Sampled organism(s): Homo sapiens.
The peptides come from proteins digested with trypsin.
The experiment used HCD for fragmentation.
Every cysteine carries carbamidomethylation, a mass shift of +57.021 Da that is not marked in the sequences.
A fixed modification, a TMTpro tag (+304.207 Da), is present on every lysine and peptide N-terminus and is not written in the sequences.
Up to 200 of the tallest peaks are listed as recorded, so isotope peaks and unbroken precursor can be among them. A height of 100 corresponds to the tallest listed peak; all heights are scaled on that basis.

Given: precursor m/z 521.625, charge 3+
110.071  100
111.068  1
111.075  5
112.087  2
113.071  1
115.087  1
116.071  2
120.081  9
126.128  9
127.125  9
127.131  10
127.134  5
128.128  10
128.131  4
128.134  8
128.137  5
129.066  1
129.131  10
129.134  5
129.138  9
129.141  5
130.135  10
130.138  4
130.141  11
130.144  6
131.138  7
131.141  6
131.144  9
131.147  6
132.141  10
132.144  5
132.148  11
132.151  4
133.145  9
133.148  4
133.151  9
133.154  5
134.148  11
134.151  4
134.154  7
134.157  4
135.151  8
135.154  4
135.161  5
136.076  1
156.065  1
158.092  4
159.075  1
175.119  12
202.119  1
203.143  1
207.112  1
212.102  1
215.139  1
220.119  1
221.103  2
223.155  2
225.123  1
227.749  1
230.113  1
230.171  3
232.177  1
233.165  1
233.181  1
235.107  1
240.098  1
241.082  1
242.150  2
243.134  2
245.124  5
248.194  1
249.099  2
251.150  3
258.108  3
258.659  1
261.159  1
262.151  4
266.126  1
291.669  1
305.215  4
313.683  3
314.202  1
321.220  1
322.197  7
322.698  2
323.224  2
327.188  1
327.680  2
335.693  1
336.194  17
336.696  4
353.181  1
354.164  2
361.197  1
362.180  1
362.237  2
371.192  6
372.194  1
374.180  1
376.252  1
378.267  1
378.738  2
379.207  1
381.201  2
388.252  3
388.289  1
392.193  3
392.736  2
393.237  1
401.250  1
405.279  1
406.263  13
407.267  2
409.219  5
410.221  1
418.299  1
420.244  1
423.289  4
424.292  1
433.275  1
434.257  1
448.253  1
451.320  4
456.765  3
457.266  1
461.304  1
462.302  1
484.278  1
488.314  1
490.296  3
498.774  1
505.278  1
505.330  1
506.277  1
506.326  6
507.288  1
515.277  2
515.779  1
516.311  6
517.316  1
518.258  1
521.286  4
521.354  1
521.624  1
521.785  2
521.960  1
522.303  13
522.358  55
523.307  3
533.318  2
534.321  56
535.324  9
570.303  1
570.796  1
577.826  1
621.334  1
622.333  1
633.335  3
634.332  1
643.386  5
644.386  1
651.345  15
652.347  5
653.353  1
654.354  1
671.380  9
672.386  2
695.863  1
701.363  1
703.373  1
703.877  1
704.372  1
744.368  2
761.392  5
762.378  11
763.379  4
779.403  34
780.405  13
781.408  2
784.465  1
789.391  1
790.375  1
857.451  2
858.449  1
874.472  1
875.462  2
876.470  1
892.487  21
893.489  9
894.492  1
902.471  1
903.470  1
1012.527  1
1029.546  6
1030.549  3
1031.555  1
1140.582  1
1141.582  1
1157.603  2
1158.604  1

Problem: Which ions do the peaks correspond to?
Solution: H immonium 110.07 | H immonium 13C 111.08 | R-NH3 immonium 112.09 | F immonium 120.08 | tag reporter 126.13 | tag reporter 127.13 | tag reporter 127.13 | tag reporter 127.13 | tag reporter 128.13 | tag reporter 128.13 | tag reporter 128.13 | tag reporter 128.14 | tag reporter 129.13 | tag reporter 129.13 | tag reporter 129.14 | tag reporter 129.14 | tag reporter 130.14 | tag reporter 130.14 | tag reporter 130.14 | tag reporter 130.14 | tag reporter 131.14 | tag reporter 131.14 | tag reporter 131.14 | tag reporter 131.15 | tag reporter 132.14 | tag reporter 132.14 | tag reporter 132.15 | tag reporter 132.15 | tag reporter 133.15 | tag reporter 133.15 | tag reporter 133.15 | tag reporter 133.15 | tag reporter 134.15 | tag reporter 134.15 | tag reporter 134.15 | tag reporter 134.16 | tag reporter 135.15 | tag reporter 135.15 | tag reporter 135.16 | y(1)-NH3 158.09 | y(1) 175.12 | int. FS-CO 207.11 | int. EL-CO 215.14 | int. HL-CO 223.16 | int. EL-H2O 225.12 | int. QE-CO 230.11 | int. LF-CO 233.17 | int. FS 235.11 | int. QE-H2O 240.10 | int. LQ 242.15 | int. EL 243.13 | y(2)-NH3 245.12 | int. HL 251.15 | int. QE 258.11 | int. LF 261.16 | y(2) 262.15 | int. QH 266.13 | tag ion 305.22 | b(3)-H2O²⁺ 327.19 | b(3)-NH3²⁺ 327.68 | b(3)²⁺ 336.19 | b(3)²⁺ 13C 336.70 | int. LQE-H2O 353.18 | int. LQE 371.19 | int. LQE 13C 372.19 | a(1) 378.27 | int. QHL 379.21 | y(6)-H2O²⁺ 381.20 | y(3)-NH3 392.19 | b(4)²⁺ 392.74 | b(4)²⁺ 13C 393.24 | b(1) 406.26 | b(1) 13C 407.27 | y(3) 409.22 | y(3) 13C 410.22 | b(5)-NH3²⁺ 448.25 | b(5)²⁺ 456.77 | b(5)²⁺ 13C 457.27 | int. LQEL 484.28 | y(4)-NH3 505.28 | y(4)-NH3 13C 506.28 | a(2) 506.33 | y(8)²⁺ 515.28 | y(8)²⁺ 13C 515.78 | b(2)-H2O 516.31 | b(2)-H2O 13C 517.32 | int. QELF 518.26 | p³⁺ 521.62 | p³⁺ 13C 521.96 | b(2) 534.32 | b(2) 13C 535.32 | y(9)-H2O²⁺ 570.30 | y(9)-NH3²⁺ 570.80 | b(7)²⁺ 577.83 | y(5)-H2O 633.34 | a(3) 643.39 | a(3) 13C 644.39 | y(5) 651.35 | y(5) 13C 652.35 | y(5) 13C2 653.35 | b(3)-NH3 654.35 | b(3) 671.38 | b(3) 13C 672.39 | y(6)-H2O 761.39 | y(6)-NH3 762.38 | y(6)-NH3 13C 763.38 | y(6) 779.40 | y(6) 13C 780.41 | y(6) 13C2 781.41 | b(4) 784.47 | y(7)-H2O 874.47 | y(7)-NH3 875.46 | y(7)-NH3 13C 876.47 | y(7) 892.49 | y(7) 13C 893.49 | y(7) 13C2 894.49 | y(8)-NH3 1012.53 | y(8) 1029.55 | y(8) 13C 1030.55 | y(8) 13C2 1031.56 | y(9)-NH3 1140.58 | y(9)-NH3 13C 1141.58 | y(9) 1157.60 | y(9) 13C 1158.60

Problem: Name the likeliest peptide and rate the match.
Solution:
  TQHLQELFSR (prob. 99%)

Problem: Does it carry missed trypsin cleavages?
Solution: None were missed.

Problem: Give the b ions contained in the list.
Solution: b1, b2, b3, b4, b5 and b7.